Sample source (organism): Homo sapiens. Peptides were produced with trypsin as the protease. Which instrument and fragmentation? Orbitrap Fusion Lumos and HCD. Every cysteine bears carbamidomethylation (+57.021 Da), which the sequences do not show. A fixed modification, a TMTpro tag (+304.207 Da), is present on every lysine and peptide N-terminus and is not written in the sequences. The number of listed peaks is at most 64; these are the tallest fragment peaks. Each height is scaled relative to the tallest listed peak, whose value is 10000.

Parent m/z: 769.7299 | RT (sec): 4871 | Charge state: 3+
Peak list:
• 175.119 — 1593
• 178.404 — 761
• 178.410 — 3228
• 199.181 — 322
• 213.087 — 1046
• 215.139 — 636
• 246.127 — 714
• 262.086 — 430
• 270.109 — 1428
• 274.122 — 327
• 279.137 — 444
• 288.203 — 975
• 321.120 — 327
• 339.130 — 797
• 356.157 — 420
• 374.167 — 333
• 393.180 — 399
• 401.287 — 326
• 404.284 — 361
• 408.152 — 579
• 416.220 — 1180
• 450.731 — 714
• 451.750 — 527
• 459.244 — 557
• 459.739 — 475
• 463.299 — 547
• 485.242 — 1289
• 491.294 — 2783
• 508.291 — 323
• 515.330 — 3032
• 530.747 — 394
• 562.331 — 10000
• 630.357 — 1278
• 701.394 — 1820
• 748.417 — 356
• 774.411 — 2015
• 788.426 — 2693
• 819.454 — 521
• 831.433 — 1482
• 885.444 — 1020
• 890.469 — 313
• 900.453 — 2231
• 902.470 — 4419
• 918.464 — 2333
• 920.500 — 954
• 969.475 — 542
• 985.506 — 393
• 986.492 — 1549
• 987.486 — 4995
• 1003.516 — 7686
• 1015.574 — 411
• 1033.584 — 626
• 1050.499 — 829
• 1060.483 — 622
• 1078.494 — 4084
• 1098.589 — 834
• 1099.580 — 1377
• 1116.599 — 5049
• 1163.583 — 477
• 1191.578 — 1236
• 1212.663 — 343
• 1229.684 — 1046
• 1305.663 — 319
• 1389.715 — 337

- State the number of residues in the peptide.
  Its length is 18 residues.

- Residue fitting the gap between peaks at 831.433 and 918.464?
  The gap amounts to 87.031; the matching residue is serine (S) at residue mass 87.032.

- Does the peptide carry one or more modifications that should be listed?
  No, none to report.

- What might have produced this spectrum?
  1) WAPDGSCILTNSADNILR: 0.99

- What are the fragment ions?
  - y1, 175.119
- y2, 288.203
- y3, 401.287
- y4, 515.330
- y5, 630.357
- y6, 701.394
- y7, 788.426
- y8, 902.470
- y9, 1003.516
- y10, 1116.599
- y11, 1229.684
- y12, 1389.715
- b1, 491.294
- b2, 562.331
- b4, 774.411
- b5, 831.433
- b6, 918.464
- b7, 1078.494
- b8, 1191.578
- y8-NH3, 885.444
- y9-H2O, 985.506
- y9-NH3, 986.492
- y10-H2O, 1098.589
- y10-NH3, 1099.580
- y11-NH3, 1212.663
- b6-H2O, 900.453
- b7-H2O, 1060.483
- a1, 463.299
- a6, 890.469
- a7, 1050.499
- a8, 1163.583
- int PD, 213.087
- int LT, 215.139
- int CI-CO, 246.127
- int PDG, 270.109
- int CI, 274.122
- int TNSA, 374.167